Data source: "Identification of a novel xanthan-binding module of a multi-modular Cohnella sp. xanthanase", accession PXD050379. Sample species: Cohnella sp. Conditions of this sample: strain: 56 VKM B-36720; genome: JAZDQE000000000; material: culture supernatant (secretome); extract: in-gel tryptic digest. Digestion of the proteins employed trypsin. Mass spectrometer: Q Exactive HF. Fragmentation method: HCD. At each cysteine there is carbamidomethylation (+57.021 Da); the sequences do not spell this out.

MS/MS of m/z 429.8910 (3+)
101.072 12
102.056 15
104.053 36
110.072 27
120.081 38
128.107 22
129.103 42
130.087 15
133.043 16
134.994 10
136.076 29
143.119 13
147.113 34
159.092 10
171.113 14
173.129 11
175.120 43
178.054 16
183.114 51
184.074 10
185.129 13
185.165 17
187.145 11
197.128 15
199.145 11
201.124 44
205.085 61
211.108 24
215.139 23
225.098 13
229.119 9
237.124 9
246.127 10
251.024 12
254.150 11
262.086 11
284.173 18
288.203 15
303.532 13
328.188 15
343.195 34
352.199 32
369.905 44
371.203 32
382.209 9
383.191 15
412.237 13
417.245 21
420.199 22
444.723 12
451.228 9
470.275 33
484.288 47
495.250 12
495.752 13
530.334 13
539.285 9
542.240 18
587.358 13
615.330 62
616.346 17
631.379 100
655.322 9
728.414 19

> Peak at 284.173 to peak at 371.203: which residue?
Gap of 87.030 observed, consistent with residue mass 87.032 for serine (S).

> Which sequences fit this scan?
QGITCIMISHK
Assignment confidence: secure
Alternative assignments: n/a

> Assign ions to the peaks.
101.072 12 a1
102.056 15 n/a
104.053 36 imm(M)
110.072 27 imm(H)
120.081 38 n/a
128.107 22 n/a
129.103 42 y1-H2O
130.087 15 y1-NH3
133.043 16 imm(C(cam))
134.994 10 n/a
136.076 29 n/a
143.119 13 n/a
147.113 34 y1
159.092 10 n/a
171.113 14 n/a
173.129 11 n/a
175.120 43 n/a
178.054 16 n/a
183.114 51 n/a
184.074 10 n/a
185.129 13 n/a
185.165 17 n/a
187.145 11 n/a
197.128 15 n/a
199.145 11 n/a
201.124 44 n/a
205.085 61 n/a
211.108 24 n/a
215.139 23 n/a
225.098 13 n/a
229.119 9 n/a
237.124 9 n/a
246.127 10 n/a
251.024 12 n/a
254.150 11 n/a
262.086 11 n/a
284.173 18 y2
288.203 15 n/a
303.532 13 n/a
328.188 15 n/a
343.195 34 n/a
352.199 32 n/a
369.905 44 n/a
371.203 32 y3
382.209 9 b4-H2O
383.191 15 b4-NH3
412.237 13 n/a
417.245 21 n/a
420.199 22 n/a
444.723 12 y7++
451.228 9 n/a
470.275 33 n/a
484.288 47 y4
495.250 12 y8++
495.752 13 y8++ M+1
530.334 13 n/a
539.285 9 n/a
542.240 18 b5-H2O
587.358 13 n/a
615.330 62 y5
616.346 17 n/a
631.379 100 n/a
655.322 9 b6-H2O
728.414 19 y6

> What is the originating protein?
Sugar ABC transporter ATP-binding protein (gguA, A0ABT6TLF2, Cohnella hashimotonis), residues 192 to 202.

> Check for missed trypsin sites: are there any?
No missed sites.

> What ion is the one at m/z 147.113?
The peak at m/z 147.113 comes from y1, that is, the last residue (K), charge 1+.

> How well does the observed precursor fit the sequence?
The m/z should be 429.8898 in theory, so the error is +2.8 ppm.